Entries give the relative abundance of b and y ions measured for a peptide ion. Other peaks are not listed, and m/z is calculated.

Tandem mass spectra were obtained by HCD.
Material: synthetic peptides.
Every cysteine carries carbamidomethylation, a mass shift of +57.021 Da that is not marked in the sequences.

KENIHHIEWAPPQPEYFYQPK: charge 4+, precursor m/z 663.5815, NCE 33
147.1128 118 y1
244.1656 173 y2
258.1448 27 b2
372.2242 24 y3
380.1985 24 b6^2
420.2158 19 b10^3
436.7405 13 b7^2
452.5667 35 b11^3
485.2718 37 b4
501.2618 67 b8^2
535.2875 61 y4
536.2609 156 y8^2
594.3015 130 b9^2
600.2902 32 y9^2
622.3307 52 b5
629.8200 999 b10^2
678.3464 204 b11^2
682.3559 89 y5
726.8727 45 b12^2
759.3896 37 b6
790.9020 51 b13^2
839.4285 22 b14^2
845.4192 162 y6
872.4737 36 b7
974.4618 51 y7
1001.5163 36 b8
1071.5145 238 y8
1258.6327 92 b10

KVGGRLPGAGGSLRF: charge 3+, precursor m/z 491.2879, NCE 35
166.0863 15 y1
228.1707 19 b2
249.6610 5 b5^2
261.6554 2 y4^2
306.2030 3 b6^2
322.1874 7 y2
354.1954 2 y7^2
383.2401 3 b8^2
418.7587 2 b9^2
431.2325 31 y9^2
435.2714 6 y3
447.2694 2 b10^2
475.7802 2 b11^2
487.7745 4 y10^2
498.3147 3 b5
519.2961 7 b12^2
522.3035 7 y4
565.8251 4 y11^2
575.8382 6 b13^2
579.3250 12 y5
594.3358 24 y12^2
611.3987 3 b6
622.8466 999 y13^2
636.3464 43 y6
672.3807 793 y14^2
707.3835 13 y7
764.4050 23 y8
861.4577 72 y9
974.5418 22 y10

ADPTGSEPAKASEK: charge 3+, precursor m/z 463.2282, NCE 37
147.1128 213 y1
187.0713 260 b2
276.1554 52 y2
281.6634 27 y5^2
284.1241 6 b3
363.1874 166 y3
365.7083 515 y7^2
385.1718 9 b4
430.2296 17 y8^2
434.2245 376 y4
442.1932 23 b5
473.7456 53 y9^2
502.2564 278 y10^2
552.7802 346 y11^2
562.3195 255 y5
601.3066 61 y12^2
633.3566 212 y6
730.4094 999 y7
859.4520 72 y8
946.4840 82 y9
1003.5055 142 y10
1104.5531 113 y11

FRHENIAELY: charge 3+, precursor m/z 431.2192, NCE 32
182.0812 840 y1
285.6428 50 b4^2
295.1652 45 y2
304.1768 49 b2
342.6642 999 b5^2
399.2063 530 b6^2
434.7249 352 b7^2
441.2357 43 b3
499.2462 109 b8^2
570.2783 88 b4
684.3212 539 b5
797.4053 132 b6
851.4146 19 y7
868.4424 154 b7
997.4850 291 b8

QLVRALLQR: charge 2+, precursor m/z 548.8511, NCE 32
175.1190 999 y1
242.1499 197 b2
284.6819 19 b5^2
303.1775 120 y2
341.2183 82 b3
341.2239 82 b6^2
378.7456 38 y6^2
397.7660 20 b7^2
416.2616 175 y3
428.2798 91 y7^2
461.7953 25 b8^2
484.8218 72 y8^2
497.3195 100 b4
529.3456 203 y4
568.3566 46 b5
600.3828 451 y5
681.4406 144 b6
756.4839 17 y6
794.5247 283 b7
922.5833 442 b8

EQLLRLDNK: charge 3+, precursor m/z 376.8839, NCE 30
147.1128 361 y1
245.1370 21 y4^2
258.1085 43 b2
261.1557 999 y2
323.1876 449 y5^2
376.1827 80 y3
377.2345 54 b6^2
379.7296 653 y6^2
436.2716 477 y7^2
489.2667 86 y4
645.3679 53 y5
758.4519 84 y6

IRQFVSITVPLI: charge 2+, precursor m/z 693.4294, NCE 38
132.1019 43 y1
245.1860 491 y2
270.1924 64 b2
342.2387 999 y3
366.2136 50 b6^2
398.2510 47 b3
473.2794 50 b8^2
545.3195 93 b4
644.3879 232 b5
731.4199 350 b6
844.5040 157 b7
945.5516 738 b8
1044.6200 548 b9

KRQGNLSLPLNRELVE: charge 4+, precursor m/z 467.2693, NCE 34
148.0604 999 y1
247.1288 79 y2
262.1523 10 b7^3
285.2033 17 b2
292.6668 8 b5^2
349.2088 90 b6^2
392.7249 190 b7^2
413.2619 8 b3
449.2669 341 b8^2
459.9406 15 b12^3
470.2834 12 b4
485.2718 28 y8^2
497.7932 24 b9^2
502.9548 182 b13^3
540.6495 57 b14^3
573.6723 14 b15^3
584.3263 44 b5
585.3299 20 y10^2
645.3566 10 y5
697.4104 42 b6
753.9286 185 b13^2
759.3995 69 y6
784.4424 57 b7
810.4706 165 b14^2
872.4836 9 y7
897.5265 75 b8